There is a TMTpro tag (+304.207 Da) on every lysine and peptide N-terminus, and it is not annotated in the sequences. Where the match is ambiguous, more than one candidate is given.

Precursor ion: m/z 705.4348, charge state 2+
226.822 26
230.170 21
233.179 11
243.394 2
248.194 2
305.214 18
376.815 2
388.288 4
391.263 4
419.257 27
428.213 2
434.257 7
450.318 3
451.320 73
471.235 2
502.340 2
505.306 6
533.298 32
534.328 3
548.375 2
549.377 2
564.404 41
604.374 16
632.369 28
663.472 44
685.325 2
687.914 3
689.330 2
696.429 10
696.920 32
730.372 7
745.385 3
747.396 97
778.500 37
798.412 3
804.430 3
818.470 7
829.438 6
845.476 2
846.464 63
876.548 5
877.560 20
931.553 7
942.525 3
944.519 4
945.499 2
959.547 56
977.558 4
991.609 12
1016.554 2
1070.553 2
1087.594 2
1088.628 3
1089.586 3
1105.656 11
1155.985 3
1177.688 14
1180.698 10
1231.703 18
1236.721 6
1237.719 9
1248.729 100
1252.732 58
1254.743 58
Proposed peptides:
1. NNVDVIK (secure)
PTMs: only the fixed ones; Elemental formula: C50[13C]14H110N12[15N]4O18; Monoisotopic mass: 1408.8535 Da; Precursor error: +1.1 ppm; Backbone bonds with an ion: 6 of 6
Peak annotations:
747.396 → b4
451.320 → y1
846.464 → b5
959.547 → b6
663.472 → y3
564.404 → y2
778.500 → y4
533.298 → b2
696.920 → p-NH3++
632.369 → b3
419.257 → b1
877.560 → y5
305.214 → intact tag
604.374 → a3
991.609 → y6
696.429 → p-H2O++
818.470 → a5
931.553 → a6
730.372 → b4-NH3
505.306 → a2
829.438 → b5-NH3
391.263 → a1
942.525 → b6-NH3
428.213 → int. NVDV

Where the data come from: Digestion was done with trypsin. For these measurements the instrument was Orbitrap Fusion Lumos.